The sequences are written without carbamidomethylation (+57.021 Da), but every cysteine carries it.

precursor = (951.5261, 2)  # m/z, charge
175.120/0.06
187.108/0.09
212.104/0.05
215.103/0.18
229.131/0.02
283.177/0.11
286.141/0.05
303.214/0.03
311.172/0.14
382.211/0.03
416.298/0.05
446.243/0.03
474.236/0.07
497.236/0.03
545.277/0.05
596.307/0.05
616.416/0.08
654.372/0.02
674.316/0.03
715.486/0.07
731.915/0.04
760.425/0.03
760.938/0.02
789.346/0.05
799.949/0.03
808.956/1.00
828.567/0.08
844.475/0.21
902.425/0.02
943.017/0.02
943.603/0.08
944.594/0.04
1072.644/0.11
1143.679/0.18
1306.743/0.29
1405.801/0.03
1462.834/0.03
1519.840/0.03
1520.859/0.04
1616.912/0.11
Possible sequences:
  DVAPGGVYAEDIVSIIKR [99%]
Modified residues: none; Chemical formula: C85H140N22O27; Matched intensity: 89%; Protein: Interleukin-18 receptor accessory protein (IL18RAP, O95256); Protein positions: 456-473; Protein's organism: Homo sapiens; Residues the ladder does not order: D1-V2, S14-I15
Explained peaks:
| m/z | ion |
|---|---|
| 175.120 | y1 |
| 303.214 | y2 |
| 416.298 | y3 |
| 616.416 | y5 |
| 715.486 | y6 |
| 828.567 | y7 |
| 943.603 | y8 |
| 1072.644 | y9 |
| 1143.679 | y10 |
| 1306.743 | y11 |
| 1405.801 | y12 |
| 1462.834 | y13 |
| 731.915 | y13++ |
| 1519.840 | y14 |
| 760.425 | y14++ |
| 1616.912 | y15 |
| 808.956 | y15++ |
| 844.475 | y16++ |
| 215.103 | b2 |
| 286.141 | b3 |
| 497.236 | b6 |
| 596.307 | b7 |
| 799.949 | y15-H2O++ |
| 187.108 | a2 |
| 943.017 | parent-NH3++ |
| 212.104 | internal-PGG |
| 311.172 | internal-PGGV |
| 474.236 | internal-PGGVY |
| 545.277 | internal-PGGVYA |

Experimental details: The sample comes from Homo sapiens. Peptides were generated by digestion with trypsin. Precursor fragmentation: HCD.